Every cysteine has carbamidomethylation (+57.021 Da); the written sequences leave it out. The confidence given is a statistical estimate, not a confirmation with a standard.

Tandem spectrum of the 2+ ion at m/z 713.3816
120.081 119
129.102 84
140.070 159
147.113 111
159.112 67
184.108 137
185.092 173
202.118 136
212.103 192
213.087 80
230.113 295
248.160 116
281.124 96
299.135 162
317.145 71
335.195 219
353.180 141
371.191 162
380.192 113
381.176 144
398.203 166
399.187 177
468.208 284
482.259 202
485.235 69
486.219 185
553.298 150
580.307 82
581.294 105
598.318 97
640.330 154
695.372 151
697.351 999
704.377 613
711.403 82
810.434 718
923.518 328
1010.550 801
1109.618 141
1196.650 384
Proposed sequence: QTSVSLIGSAFSTK (99%)
Chemical formula: C62H104N16O22 | Precursor mass error: -1.7 ppm | Cleavages seen: 12 of 13 | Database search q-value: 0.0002 | Neutral mass: 1424.749 Da | Residues whose order the peaks leave open: Q1-T2
Matched peaks:
120.081 119 immonium F
129.102 84 y1-H2O
140.070 159 ?
147.113 111 y1
159.112 67 ?
184.108 137 ?
185.092 173 ?
202.118 136 a2
212.103 192 b2-H2O
213.087 80 b2-NH3
230.113 295 b2
248.160 116 y2
281.124 96 ?
299.135 162 b3-H2O
317.145 71 b3
335.195 219 y3
353.180 141 ?
371.191 162 ?
380.192 113 ?
381.176 144 ?
398.203 166 b4-H2O
399.187 177 b4-NH3
468.208 284 ?
482.259 202 y4
485.235 69 b5-H2O
486.219 185 b5-NH3
553.298 150 y5
580.307 82 ?
581.294 105 ?
598.318 97 b6-H2O
640.330 154 y6
695.372 151 ?
697.351 999 y7
704.377 613 precursor-H2O(2+)
711.403 82 b7-H2O
810.434 718 y8
923.518 328 y9
1010.550 801 y10
1109.618 141 y11
1196.650 384 y12

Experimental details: This one is from Segatella baroniae B14. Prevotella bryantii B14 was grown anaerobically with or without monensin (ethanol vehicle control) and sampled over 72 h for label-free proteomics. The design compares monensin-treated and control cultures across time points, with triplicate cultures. Protein extraction, SDS-PAGE, in-gel tryptic digest, STAGE tips; nano-LC (C18, 110 min gradient) on Q Exactive HF-X, label-free quantification with MaxQuant. Sample details: strain: B14; material: cells; medium: M2-B. Proteolysis was carried out with trypsin. Peptides were fragmented with HCD.